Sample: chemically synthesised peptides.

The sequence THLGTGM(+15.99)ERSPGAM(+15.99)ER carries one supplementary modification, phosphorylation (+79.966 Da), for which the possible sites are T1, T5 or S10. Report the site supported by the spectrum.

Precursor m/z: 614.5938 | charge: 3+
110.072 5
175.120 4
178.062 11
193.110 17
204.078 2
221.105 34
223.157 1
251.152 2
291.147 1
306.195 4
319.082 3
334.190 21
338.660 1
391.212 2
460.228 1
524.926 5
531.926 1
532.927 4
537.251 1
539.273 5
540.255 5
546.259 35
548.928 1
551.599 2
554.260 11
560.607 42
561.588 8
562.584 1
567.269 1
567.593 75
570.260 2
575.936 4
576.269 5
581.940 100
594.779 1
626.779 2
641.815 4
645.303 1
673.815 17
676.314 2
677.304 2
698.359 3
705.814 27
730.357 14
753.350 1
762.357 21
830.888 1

There is a fit between b2 at 319.082, y13^2+ at 705.814 and y14^2+ at 762.357 and T1, and none between b2 at 319.082, y13^2+ at 705.814 and y14^2+ at 762.357 and T5. On the basis of b2 at 319.082, y13^2+ at 705.814 and y14^2+ at 762.357, the site that fits is T1, not S10. The site is T1, and the peptide is written T(+79.97)HLGTGM(+15.99)ERSPGAM(+15.99)ER.

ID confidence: 99%
Annotated peaks: {"H immonium": 110.072, "y1": 175.120, "b2-H3PO4": 221.105, "int(HL-CO)": 223.157, "int(HL)": 251.152, "b2": 319.082, "b3-H3PO4": 334.190, "y6^2+": 338.660, "b4-H3PO4": 391.212, "y8^2+": 460.228, "y15^3+": 554.260, "precursor-H3PO4^3+": 581.940, "y11-CH4SO^2+": 594.779, "y11^2+": 626.779, "y12-CH4SO^2+": 645.303, "y13-CH4SO^2+": 673.815, "y6": 676.314, "y12^2+": 677.304, "y13^2+": 705.814, "y14-CH4SO^2+": 730.357, "y14-H2O^2+": 753.350, "y14^2+": 762.357, "y15^2+": 830.888}